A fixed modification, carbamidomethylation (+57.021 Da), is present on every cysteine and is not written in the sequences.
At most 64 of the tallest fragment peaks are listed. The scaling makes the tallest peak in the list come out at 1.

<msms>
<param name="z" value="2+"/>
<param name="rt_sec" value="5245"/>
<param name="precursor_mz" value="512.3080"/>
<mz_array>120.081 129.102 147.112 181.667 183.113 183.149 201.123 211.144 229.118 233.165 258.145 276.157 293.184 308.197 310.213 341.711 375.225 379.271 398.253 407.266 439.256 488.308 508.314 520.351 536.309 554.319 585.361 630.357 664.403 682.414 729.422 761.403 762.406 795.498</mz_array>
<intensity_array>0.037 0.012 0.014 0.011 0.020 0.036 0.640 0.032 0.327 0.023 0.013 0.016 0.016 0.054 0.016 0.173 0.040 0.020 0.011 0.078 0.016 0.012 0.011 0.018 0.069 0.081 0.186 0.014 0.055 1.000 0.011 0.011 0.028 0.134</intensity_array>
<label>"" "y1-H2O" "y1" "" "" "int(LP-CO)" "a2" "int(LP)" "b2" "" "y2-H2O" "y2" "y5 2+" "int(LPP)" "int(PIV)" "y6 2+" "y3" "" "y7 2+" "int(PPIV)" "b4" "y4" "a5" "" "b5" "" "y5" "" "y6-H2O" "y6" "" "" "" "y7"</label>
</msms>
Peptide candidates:
#1 DLLPPIVEK (99%)
Chemical formula: C48H82N10O14 | Calculated monoisotopic mass: 1022.6012 Da | Mass error: +0.2 ppm | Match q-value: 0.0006 | Source protein: Phospho-2-dehydro-3-deoxyheptonate aldolase AroG (aroG, O53512) | Protein positions: 345-353 | Taxon: Mycobacterium tuberculosis | Order taken from the database: D1-L2

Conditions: This sample is of Mycobacterium tuberculosis H37Rv origin. The protease used was trypsin. Source instrument: Orbitrap Eclipse.